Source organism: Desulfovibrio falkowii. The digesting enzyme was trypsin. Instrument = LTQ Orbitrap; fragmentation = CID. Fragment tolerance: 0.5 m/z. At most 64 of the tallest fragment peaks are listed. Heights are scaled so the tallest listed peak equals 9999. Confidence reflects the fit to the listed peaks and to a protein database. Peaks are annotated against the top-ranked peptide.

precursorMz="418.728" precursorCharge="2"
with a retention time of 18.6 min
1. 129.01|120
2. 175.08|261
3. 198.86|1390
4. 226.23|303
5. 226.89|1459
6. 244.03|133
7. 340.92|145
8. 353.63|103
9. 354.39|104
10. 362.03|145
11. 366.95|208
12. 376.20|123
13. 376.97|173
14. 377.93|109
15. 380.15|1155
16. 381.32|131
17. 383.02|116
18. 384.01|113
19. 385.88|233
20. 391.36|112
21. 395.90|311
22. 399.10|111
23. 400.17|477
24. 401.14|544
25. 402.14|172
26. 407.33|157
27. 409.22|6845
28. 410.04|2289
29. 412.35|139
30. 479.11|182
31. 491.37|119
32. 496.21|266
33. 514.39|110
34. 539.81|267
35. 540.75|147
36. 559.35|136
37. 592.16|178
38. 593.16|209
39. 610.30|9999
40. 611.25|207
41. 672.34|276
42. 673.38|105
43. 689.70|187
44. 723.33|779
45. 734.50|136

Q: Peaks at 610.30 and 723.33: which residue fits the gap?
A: The step is 113.03; leucine or isoleucine (L/I) has residue mass 113.08 and matches it.

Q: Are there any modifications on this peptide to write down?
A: No modification to report.

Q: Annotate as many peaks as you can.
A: p-H2O++ (409.22) | y4+ (496.21) | y5-NH3+ (593.16) | y5+ (610.30) | y5+ isotope (611.25) | b6-H2O+ (672.34) | y6+ (723.33)

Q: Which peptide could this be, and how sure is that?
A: LINEGYK (0.98)